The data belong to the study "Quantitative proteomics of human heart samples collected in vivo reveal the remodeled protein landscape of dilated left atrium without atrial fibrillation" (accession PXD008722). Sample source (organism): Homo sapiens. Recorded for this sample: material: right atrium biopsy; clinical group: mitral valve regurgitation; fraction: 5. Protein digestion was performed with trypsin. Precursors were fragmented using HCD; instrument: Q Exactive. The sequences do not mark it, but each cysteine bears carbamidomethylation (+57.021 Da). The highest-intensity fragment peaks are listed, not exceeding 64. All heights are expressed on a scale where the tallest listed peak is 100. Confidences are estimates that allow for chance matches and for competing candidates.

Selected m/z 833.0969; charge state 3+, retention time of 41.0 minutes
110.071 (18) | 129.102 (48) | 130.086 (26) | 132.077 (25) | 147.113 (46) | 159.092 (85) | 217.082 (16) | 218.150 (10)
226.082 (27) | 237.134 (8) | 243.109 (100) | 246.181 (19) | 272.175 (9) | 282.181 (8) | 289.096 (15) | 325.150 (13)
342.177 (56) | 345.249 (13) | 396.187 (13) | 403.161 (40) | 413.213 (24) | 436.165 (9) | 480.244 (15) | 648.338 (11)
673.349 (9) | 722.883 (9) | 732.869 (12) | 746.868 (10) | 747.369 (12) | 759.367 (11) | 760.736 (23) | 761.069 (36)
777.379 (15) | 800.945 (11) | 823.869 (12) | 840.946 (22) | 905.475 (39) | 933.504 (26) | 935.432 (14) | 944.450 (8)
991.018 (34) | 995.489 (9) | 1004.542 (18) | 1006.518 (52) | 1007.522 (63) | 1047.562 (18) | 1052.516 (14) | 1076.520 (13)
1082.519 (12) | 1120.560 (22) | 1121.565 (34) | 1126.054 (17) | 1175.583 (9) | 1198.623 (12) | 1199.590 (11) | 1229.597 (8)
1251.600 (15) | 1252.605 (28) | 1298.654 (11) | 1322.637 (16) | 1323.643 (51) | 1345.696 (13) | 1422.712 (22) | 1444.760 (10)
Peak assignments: {"147.11": "y1+", "246.18": "y2+", "345.25": "y3+", "648.34": "y6+", "777.38": "y7+", "905.48": "y8+", "1004.54": "y9+", "1198.62": "y11+", "1345.70": "y12+", "673.35": "y12++", "1444.76": "y13+", "722.88": "y13++", "840.95": "y15++", "933.50": "y17++", "991.02": "y18++", "1047.56": "y19++", "760.74": "y20+++", "217.08": "b2+", "403.16": "b3+", "1052.52": "b9+", "1298.65": "b11+", "746.87": "b13++", "1076.52": "b19++", "1126.05": "b20++", "1175.58": "b21++", "129.10": "y1-H2O+", "130.09": "y1-NH3+", "759.37": "y7-H2O+", "935.43": "b8-H2O+", "237.13": "internal HV", "110.07": "imm(H)", "159.09": "imm(W)", "747.37": "b13++ M+1", "761.07": "y20+++ M+1"}
Shortlist:
1. TDWLDGKHVVFGHVKEGMDVVK with an M+1 precursor (almost certain)
Calculated monoisotopic mass: 2495.2631 Da | Share of listed intensity explained: 51% | Cleavages seen: 15 of 21 | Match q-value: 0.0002 | Taxon: Homo sapiens